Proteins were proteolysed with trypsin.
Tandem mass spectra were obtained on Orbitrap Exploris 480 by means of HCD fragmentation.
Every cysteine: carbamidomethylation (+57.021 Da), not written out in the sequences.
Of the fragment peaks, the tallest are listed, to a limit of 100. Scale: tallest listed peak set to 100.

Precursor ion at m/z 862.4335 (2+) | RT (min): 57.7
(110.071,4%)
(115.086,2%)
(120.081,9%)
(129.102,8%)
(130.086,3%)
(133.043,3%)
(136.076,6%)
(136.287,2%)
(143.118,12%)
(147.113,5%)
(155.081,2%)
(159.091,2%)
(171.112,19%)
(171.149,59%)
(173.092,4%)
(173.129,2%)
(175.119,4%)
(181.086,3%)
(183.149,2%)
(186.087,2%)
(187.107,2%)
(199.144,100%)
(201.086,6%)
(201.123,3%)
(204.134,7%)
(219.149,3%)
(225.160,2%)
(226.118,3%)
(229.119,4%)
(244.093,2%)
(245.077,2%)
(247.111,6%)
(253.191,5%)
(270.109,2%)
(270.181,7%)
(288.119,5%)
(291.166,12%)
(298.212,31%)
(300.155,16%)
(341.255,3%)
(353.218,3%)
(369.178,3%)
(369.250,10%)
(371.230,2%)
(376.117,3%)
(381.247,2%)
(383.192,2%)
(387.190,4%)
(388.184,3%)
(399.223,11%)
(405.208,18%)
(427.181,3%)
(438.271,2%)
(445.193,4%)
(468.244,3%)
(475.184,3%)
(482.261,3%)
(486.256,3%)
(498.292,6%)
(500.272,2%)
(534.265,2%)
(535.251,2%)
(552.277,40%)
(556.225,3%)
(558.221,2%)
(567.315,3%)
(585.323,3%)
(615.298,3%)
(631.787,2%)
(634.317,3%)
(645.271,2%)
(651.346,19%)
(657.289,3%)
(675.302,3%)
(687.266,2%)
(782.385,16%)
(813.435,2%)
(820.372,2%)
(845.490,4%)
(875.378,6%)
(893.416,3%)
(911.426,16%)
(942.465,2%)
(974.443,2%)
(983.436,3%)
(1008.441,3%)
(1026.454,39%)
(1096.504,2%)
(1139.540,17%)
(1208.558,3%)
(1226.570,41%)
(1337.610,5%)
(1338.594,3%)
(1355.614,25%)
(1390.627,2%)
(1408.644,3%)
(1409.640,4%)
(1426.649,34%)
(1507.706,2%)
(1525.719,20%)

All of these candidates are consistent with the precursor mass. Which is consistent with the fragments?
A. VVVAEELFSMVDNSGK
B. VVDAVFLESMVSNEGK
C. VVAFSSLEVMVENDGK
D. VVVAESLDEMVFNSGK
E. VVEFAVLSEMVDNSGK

D - VVVAESLDEMVFNSGK.

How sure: 99%
Fragment assignments: 120.08 -> Imm-F, 129.10 -> y1-H2O, 130.09 -> y1-NH3, 143.12 -> int(VA-CO), 147.11 -> y1, 171.11 -> int(VA), 171.15 -> a2, 173.09 -> int(AE-CO), 173.13 -> int(SL-CO), 187.11 -> y2-NH3, 199.14 -> b2, 201.09 -> int(AE), 201.12 -> int(SL), 204.13 -> y2, 229.12 -> int(LD), 245.08 -> int(DE), 270.11 -> int(AES-H2O), 270.18 -> int(VVA), 288.12 -> int(AES), 291.17 -> y3, 298.21 -> b3, 300.16 -> int(VAE), 341.26 -> a4, 369.25 -> b4, 376.12 -> int(DEM), 387.19 -> int(VAES), 388.18 -> y4-NH3, 399.22 -> int(VVAE), 405.21 -> y4, 445.19 -> int(ESLD), 475.18 -> int(DEMV), 498.29 -> b5, 534.27 -> y5-H2O, 535.25 -> y5-NH3, 552.28 -> y5, 567.32 -> b6-H2O, 585.32 -> b6, 634.32 -> y6-NH3, 651.35 -> y6, 782.39 -> y7, 813.44 -> b8, 893.42 -> y8-H2O, 911.43 -> y8, 1008.44 -> y9-H2O, 1026.45 -> y9, 1139.54 -> y10, 1208.56 -> y11-H2O, 1226.57 -> y11, 1337.61 -> y12-H2O, 1338.59 -> y12-NH3, 1355.61 -> y12, 1408.64 -> y13-H2O, 1409.64 -> y13-H2O iso1, 1426.65 -> y13, 1507.71 -> y14-H2O, 1525.72 -> y14